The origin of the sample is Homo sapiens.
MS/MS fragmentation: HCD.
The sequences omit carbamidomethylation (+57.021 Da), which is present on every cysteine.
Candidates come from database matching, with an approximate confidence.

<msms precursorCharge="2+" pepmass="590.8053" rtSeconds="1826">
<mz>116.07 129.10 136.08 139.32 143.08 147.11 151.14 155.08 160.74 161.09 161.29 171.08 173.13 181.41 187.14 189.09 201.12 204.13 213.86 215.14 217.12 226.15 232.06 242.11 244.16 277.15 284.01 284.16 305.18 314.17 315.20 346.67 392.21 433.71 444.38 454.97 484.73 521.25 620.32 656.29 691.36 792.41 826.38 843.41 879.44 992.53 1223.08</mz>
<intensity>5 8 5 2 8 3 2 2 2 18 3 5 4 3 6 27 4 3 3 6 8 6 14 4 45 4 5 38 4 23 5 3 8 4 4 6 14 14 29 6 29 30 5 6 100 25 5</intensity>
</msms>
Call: STISTAVQ(deam)STGK
Estimated probability: 99%
Calculated mass: 1179.5983 Da | Mass error: -1.9 ppm | Explained intensity: 64% | Organism: Homo sapiens
Assignments: 147.11 is y1, 204.13 is y2, 305.18 is y3, 392.21 is y4, 521.25 is y5, 620.32 is y6, 691.36 is y7, 792.41 is y8, 879.44 is y9, 992.53 is y10, 189.09 is b2, 129.10 is y1-H2O, 171.08 is b2-H2O, 284.16 is b3-H2O, 161.09 is a2, 173.13 is int. IS-CO, 187.14 is int. TI-CO, 201.12 is int. IS, 215.14 is int. TI